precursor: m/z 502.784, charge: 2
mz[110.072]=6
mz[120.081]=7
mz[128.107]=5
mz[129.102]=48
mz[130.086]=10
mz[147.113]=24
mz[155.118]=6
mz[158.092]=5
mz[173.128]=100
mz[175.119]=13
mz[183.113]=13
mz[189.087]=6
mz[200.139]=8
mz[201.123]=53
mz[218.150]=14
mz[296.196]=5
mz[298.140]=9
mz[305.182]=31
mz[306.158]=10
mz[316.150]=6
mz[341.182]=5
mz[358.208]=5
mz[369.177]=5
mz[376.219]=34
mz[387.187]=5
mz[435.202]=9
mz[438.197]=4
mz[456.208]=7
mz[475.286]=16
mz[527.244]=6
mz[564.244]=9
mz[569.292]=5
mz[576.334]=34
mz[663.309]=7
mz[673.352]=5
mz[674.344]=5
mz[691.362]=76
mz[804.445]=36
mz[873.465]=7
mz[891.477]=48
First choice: ISLN[Deamidated]TVASAK
Confidence: almost certain
Not ruled out: none
Modifications: deamidation on N4
Molecular formula: C43H77N11O16
Theoretical neutral mass: 1003.5550 Da
Matched intensity: 83%
Stretches of unproven order: none
What each peak is:
* 173.128 = a2
* 691.362 = y7
* 201.123 = b2
* 129.102 = y1-H2O
* 891.477 = y9
* 804.445 = y8
* 376.219 = y4
* 576.334 = y6
* 305.182 = y3
* 147.113 = y1
* 475.286 = y5
* 218.150 = y2
* 183.113 = b2-H2O
* 130.086 = y1-NH3
* 298.140 = int(SLN[Deamidated]-H2O)
* 200.139 = y2-H2O
* 873.465 = y9-H2O
* 316.150 = int(SLN[Deamidated])
* 387.187 = int(N[Deamidated]TVA)
* 358.208 = y4-H2O
* 296.196 = b3-H2O
* 673.352 = y7-H2O

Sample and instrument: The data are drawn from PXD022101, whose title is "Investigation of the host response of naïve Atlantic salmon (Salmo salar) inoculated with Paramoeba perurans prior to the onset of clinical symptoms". Material from Salmo salar was analysed. Conditions of this sample: material: blood serum. Protease: trypsin. The measurements used Q Exactive as the mass spectrometer and HCD for fragmentation.